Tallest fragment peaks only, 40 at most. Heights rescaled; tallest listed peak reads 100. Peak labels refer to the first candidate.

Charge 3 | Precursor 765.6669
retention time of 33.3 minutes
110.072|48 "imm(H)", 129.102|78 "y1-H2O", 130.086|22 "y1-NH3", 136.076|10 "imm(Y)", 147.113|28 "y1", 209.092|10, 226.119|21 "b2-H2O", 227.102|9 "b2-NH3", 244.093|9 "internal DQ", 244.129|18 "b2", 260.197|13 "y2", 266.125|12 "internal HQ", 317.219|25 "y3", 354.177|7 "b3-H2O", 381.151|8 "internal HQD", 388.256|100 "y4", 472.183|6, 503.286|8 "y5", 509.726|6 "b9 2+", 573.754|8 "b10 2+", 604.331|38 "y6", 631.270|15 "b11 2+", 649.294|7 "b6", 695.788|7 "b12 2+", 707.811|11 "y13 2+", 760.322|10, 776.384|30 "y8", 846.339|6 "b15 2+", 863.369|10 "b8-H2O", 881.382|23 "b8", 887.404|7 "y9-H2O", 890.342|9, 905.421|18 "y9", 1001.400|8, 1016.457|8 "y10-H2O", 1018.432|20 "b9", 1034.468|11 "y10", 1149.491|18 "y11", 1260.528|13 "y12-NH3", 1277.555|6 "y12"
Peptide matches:
* KDQGGYTMHQDQ[+0.9840]EGDTDAGLK - secure
Formula: C93H143N27O39S
Calculated mass: 2293.9757 Da
Precursor error: +1.4 ppm
Matched intensity: 94%
Backbone bonds with an ion: 14 of 20
Taxon: Homo sapiens
Observed mass: 2293.979 Da

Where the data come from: Derived from Homo sapiens. enzyme=trypsin. The spectra were recorded with HCD fragmentation.